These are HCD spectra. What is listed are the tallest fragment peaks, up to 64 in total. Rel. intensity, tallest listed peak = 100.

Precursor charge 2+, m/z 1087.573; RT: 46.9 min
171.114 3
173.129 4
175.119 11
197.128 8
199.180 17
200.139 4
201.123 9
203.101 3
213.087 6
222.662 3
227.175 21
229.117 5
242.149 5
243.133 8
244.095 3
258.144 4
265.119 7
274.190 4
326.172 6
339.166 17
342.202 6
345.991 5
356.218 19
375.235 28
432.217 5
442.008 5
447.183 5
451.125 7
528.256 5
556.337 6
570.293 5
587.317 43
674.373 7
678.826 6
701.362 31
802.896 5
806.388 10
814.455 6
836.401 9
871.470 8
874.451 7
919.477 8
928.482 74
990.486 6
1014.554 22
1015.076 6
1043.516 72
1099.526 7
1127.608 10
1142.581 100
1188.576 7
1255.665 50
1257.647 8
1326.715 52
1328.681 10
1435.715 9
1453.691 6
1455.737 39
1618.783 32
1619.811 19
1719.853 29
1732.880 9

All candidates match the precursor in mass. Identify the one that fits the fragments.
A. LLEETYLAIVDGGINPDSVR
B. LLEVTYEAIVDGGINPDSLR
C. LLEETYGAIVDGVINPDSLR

Candidate B. Matched b and y ions: 4 for A, 18 for B and 8 for C.

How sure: 99%
Explained peaks: 175.119 -> y1+ +R, 375.235 -> y3+ +SL, 587.317 -> y5+ +PD, 701.362 -> y6+ +N, 814.455 -> y7+ +I, 871.470 -> y8+ +G, 928.482 -> y9+ +G, 1043.516 -> y10+ +D, 1142.581 -> y11+ +V, 1255.665 -> y12+ +I, 1326.715 -> y13+ +A, 1455.737 -> y14+ +E, 1618.783 -> y15+ +Y, 1719.853 -> y16+ +T, 227.175 -> b2+ +LL, 356.218 -> b3+ +E, 556.337 -> b5+ +VT, 919.477 -> b8+ +YEA, 570.293 -> y5-NH3+, 1014.554 -> b9-H2O+, 199.180 -> a2+, 171.114 -> internal GI, 173.129 -> internal VT-CO, 201.123 -> internal VT, 213.087 -> internal PD, 229.117 -> internal EV, 243.133 -> internal LE, 265.119 -> internal TY, 342.202 -> internal LEV